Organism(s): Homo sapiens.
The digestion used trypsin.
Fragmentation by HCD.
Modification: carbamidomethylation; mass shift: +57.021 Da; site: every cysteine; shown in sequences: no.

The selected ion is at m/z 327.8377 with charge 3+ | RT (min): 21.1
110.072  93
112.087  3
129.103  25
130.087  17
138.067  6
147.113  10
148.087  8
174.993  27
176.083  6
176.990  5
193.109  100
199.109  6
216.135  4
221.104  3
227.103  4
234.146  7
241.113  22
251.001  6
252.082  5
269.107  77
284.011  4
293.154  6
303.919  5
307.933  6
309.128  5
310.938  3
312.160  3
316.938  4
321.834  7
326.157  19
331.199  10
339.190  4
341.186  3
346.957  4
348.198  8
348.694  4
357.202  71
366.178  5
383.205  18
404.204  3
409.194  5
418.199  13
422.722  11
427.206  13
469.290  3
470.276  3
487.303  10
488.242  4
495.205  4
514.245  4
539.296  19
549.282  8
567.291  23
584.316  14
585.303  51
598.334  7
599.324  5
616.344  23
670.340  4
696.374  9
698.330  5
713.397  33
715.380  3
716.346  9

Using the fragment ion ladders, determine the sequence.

Neutral precursor mass: 980.491 Da, from m/z 327.8377 at charge 3+.

Start at 19.018 (water plus a proton) and follow the y series from the C-terminus:
y1 147.113: +128.095 = K
y2 234.146: +87.033 = S
y3 331.199: +97.053 = P
y4 487.303: +156.104 = R
y5 616.344: +129.041 = E
y6 713.397: +97.053 = P
From the last y ion to the whole peptide (MH+): 268.10 = possibly H + M

b ladder from the N-terminus, baseline proton = 1.007:
b2 269.107: +268.100 = possibly H + M
b4 495.205: +226.098 = possibly E + P

Partial sequence: (268.100 Da)PERPSK.

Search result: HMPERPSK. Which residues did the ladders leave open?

HM weighs 268.099, for the gap of 268.100.
Peptide mass: 980.486 Da (calculated).

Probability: 99%
Ions assigned: immonium H (110.072), immonium R-NH3 (112.087), y1-H2O (129.103), y1-NH3 (130.087), y1 (147.113), internal-PE-CO (199.109), y2-H2O (216.135), internal-PE (227.103), y2 (234.146), a2 (241.113), b2 (269.107), parent-H2O^3 (321.834), b5^2 (326.157), y3 (331.199), y6-H2O^2 (348.198), y6^2 (357.202), internal-PER (383.205), b7-H2O^2 (409.194), b7^2 (418.199), y7^2 (422.722), y4-H2O (469.290), y4-NH3 (470.276), y4 (487.303), b4 (495.205), internal-MPER (514.245), internal-PERPS (567.291), y5-H2O (598.334), y5 (616.344), y6-NH3 (696.374), y6 (713.397)